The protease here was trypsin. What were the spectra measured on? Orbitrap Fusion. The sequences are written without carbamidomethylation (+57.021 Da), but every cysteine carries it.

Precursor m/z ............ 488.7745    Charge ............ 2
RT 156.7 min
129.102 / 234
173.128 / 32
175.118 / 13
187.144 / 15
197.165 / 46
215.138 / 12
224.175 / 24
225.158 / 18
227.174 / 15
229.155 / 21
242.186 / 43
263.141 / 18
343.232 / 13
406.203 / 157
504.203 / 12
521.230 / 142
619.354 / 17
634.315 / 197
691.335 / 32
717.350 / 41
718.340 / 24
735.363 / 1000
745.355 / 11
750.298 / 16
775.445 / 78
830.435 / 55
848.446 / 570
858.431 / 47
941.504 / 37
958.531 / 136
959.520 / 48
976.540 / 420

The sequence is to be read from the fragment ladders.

From precursor m/z 488.7745 and charge 2+, the neutral mass comes to 975.534 Da.

Series: y; read from: C-terminus; start: water plus a proton (19.018):
y1 175.118: +156.100 = R
y? 406.203: +231.085 = a gap consistent with A + C(+57.02)
y? 521.230: +115.027 = D
y? 634.315: +113.085 = L/I
y? 735.363: +101.048 = T
y? 848.446: +113.083 = L/I
Step from the last y ion to MH+: 128.10 = K

The b ions, taken from the N-terminus, build up from a proton (1.007):
b2 242.186: +241.179 = a gap consistent with K + L/I
b3 343.232: +101.046 = T

Result: KLTLD<231.085>R, incomplete where a mass is shown. Leu and Ile weigh the same, so both are written L.

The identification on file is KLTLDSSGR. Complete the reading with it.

SSG accounts for the 231.085 gap (calc. 231.086).
Total: 975.535 Da calculated, 975.534 Da from the precursor.

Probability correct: 0.99
Ion assignments:
  735.36 y7
  848.45 y8
  976.54 p
  634.32 y6
  406.20 y4
  521.23 y5
  830.44 y8-H2O
  242.19 b2
  717.35 y7-H2O
  718.34 y7-NH3
  224.18 b2-H2O
  225.16 b2-NH3
  187.14 LT-CO internal
  343.23 b3
  175.12 y1
  215.14 LT internal
  504.20 y5-NH3